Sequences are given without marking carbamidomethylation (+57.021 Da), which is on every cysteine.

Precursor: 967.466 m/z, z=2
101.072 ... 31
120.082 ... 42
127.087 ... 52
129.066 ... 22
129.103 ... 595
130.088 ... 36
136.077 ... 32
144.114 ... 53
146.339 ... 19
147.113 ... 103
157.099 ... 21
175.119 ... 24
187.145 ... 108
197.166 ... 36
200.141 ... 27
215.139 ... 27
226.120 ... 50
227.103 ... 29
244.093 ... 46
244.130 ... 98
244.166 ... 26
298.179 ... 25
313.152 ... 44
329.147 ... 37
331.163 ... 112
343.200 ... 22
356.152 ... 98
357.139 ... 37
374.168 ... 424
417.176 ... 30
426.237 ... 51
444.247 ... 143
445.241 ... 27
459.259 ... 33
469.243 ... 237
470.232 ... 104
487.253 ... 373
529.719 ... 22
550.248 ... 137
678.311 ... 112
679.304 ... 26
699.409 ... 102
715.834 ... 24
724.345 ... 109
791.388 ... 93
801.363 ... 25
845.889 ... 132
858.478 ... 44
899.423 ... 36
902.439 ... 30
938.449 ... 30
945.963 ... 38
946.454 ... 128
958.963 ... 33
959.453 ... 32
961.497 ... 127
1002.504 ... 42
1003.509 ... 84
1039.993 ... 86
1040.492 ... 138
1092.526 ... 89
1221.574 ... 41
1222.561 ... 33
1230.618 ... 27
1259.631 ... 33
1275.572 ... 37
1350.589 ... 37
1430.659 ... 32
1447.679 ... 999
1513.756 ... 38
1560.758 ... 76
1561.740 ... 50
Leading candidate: (carb)-SDKLPEEMGLLQGSSGDK - 99%
Modifications: carbamylation on the N-terminus
Molecular formula: C79H132N22O32S
Intensity explained: 64%
Protein: Cell surface glycoprotein MUC18 (MCAM, P43121)
Protein positions: 614-631
Precursor neutral mass: 1932.917 Da
Order taken from the database: D2-K3, P5-E6, G9-L10, G13-D17
Interpreted peaks:
101.07: Imm-Q
129.10: y1-H2O
130.09: y1-NH3
147.11: y1
227.10: PE internal
244.13: y2-H2O
356.15: b3-H2O
357.14: b3-NH3
374.17: b3
459.26: a4
469.24: b4-H2O
470.23: b4-NH3
487.25: b4
550.25: y6
678.31: y7
715.83: y14-NH3 2+
724.35: y14 2+
791.39: y8
902.44: y17 2+
958.96: parent-NH3 2+
961.50: y10
1092.53: y11
1221.57: y12
1430.66: y14-NH3
1447.68: y14
1560.76: y15

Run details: Species: Homo sapiens. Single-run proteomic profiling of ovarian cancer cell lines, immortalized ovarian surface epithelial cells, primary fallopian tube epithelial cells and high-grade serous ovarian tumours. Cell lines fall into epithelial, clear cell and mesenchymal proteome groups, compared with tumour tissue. Sample conditions: material: cell line; strain: TYKNU. Proteolysis: trypsin. Fragmentation: HCD.